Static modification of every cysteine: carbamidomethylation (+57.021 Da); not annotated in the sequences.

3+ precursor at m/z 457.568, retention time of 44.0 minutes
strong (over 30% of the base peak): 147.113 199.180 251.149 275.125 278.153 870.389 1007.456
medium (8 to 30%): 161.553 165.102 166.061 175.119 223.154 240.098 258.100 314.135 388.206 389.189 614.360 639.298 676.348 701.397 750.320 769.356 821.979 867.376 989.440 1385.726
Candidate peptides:
  IIHHTSFQEMK (very high, 99%)
Modified residues: none | Molecular formula: C61H95N17O17S | Calculated monoisotopic mass: 1369.6813 Da | Matched intensity: 68% | Observed mass: 1369.682 Da
Assignments: 147.113 y1, 199.180 a2, 251.149 b4++, 275.125 internal HH, 278.153 y2, 388.206 internal IHH, 389.189 y3-H2O, 769.356 y6, 870.389 y7, 989.440 y8-H2O, 1007.456 y8

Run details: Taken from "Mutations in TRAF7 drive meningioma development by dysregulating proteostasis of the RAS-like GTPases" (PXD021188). Sample from Homo sapiens. Tryptic digests of meningeal cells; about 3 µg peptides on an Ultimate 3000 RSLCnano with in-house C18 column and 140 min gradient, coupled to a Q Exactive HF; data-dependent top-16 acquisition, positive mode, HCD. Digestion: trypsin. The experiment used Q Exactive HF as its mass spectrometer.